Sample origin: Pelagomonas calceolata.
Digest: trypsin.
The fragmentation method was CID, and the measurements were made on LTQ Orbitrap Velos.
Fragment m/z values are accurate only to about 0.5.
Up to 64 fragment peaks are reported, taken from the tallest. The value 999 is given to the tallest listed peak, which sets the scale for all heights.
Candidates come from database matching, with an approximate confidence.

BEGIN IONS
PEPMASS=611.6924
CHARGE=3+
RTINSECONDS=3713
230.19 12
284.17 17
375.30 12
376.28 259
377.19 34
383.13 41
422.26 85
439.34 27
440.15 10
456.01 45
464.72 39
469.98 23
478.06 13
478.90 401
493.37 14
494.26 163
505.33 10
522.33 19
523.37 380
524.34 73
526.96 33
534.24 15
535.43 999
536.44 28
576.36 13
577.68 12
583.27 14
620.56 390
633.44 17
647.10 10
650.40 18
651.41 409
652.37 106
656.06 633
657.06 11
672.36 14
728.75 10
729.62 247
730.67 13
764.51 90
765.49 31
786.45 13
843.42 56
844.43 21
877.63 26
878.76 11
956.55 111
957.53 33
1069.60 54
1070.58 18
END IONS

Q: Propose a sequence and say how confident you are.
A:
#1 [TMT6plex]-DNAAANGIIIGAFK[TMT6plex] (near certain, 99%)

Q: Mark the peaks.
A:
- b9++, 535.43
- b12++, 656.06
- y4, 651.41
- b8++, 478.90
- b11++, 620.56
- y2, 523.37
- y1, 376.28
- b13++, 729.62
- b8, 956.55
- y5, 764.51
- b7++, 422.26
- b7, 843.42
- b9, 1069.60
- y1 isotope, 377.19
- b8 isotope, 957.53
- y5 isotope, 765.49
- y6++, 439.34
- y6, 877.63
- b8-H2O++, 469.98
- b7 isotope, 844.43
- b9 isotope, 1070.58
- y6 isotope, 878.76

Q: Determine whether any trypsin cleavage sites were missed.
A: There are none.